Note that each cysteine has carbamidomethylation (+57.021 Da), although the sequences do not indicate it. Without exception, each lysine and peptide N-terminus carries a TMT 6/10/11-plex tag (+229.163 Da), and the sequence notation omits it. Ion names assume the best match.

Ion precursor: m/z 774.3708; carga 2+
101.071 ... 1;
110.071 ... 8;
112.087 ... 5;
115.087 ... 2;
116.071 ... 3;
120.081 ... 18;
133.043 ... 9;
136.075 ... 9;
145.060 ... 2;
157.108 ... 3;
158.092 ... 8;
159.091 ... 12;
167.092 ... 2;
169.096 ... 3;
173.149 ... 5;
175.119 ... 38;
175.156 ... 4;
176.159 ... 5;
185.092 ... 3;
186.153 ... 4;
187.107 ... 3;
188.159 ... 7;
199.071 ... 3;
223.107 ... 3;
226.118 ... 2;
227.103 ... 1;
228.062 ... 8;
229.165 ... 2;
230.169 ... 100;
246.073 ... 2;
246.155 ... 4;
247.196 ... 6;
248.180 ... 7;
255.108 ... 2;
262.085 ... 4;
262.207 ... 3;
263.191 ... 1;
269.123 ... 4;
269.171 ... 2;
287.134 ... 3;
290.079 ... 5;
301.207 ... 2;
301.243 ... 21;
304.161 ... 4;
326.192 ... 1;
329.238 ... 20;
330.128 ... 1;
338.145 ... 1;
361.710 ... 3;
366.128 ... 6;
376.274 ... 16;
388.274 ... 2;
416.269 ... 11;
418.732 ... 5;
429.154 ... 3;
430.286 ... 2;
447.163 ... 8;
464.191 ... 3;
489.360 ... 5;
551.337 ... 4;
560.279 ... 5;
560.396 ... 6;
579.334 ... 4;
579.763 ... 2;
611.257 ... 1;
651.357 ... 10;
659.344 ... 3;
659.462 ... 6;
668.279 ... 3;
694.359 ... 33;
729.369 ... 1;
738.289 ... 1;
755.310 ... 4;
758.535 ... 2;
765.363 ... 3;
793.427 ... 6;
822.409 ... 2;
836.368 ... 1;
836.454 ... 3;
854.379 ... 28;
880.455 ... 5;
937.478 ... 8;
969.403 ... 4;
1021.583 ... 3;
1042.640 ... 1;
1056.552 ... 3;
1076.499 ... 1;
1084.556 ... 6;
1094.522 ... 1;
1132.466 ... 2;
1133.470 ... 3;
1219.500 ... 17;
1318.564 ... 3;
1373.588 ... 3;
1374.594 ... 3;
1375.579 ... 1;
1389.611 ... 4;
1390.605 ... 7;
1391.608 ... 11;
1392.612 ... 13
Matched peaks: y1 +R at 175.12, y2 +E at 304.16, y3 +C at 464.19, y4 +F at 611.26, y5 +G at 668.28, y6 +S at 755.31, y7 +V at 854.38, y8 +D at 969.40, y9 +Y at 1132.47, y10 +S at 1219.50, b1 +V at 329.24, b2 +S at 416.27, b3 +Y at 579.33, b4 +D at 694.36, b5 +V at 793.43, b6 +S at 880.46, b7 +G at 937.48, b8 +F at 1084.56, y1-H2O at 157.11, y1-NH3 at 158.09, y2-NH3 at 287.13, y3-NH3 at 447.16, y6-NH3 at 738.29, y7-H2O at 836.37, a1 at 301.24, a2 at 388.27, a3 at 551.34, a8 at 1056.55, precursor-H2O 2+ at 765.36, SG internal at 145.06, VS-H2O internal at 169.10, VS internal at 187.11, CE-CO internal at 262.09, CE internal at 290.08, SYD internal at 366.13, imm. R-NH3 at 112.09, imm. F at 120.08, imm. C(cam) at 133.04, imm. Y at 136.08, intact tag at 230.17, y9 isotope at 1133.47
Proposed peptides:
1) VSYDVSGFCER | 0.99
Mods: only the fixed ones | Molecular formula: C64[13C]4H103N16[15N]O22S | Mass error: -1.2 ppm | Intensity explained: 64% | Cleavages seen: 10 of 10 | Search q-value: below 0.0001 | Protein: Unconventional myosin-If (Myo1f, P70248) | Organism: Mus musculus | Residues the ladder does not order: none

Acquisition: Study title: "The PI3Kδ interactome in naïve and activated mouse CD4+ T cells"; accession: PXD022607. Sample organism: Mus musculus. Conditions of this sample: material: CD4+ T cell blasts; extract: streptavidin affinity purification; mixed: p110δ-AviTag vs control pull-down, unstimulated vs TCR-stimulated. The proteins had been digested by trypsin. Mass spectrometer Q Exactive Plus, fragmentation HCD.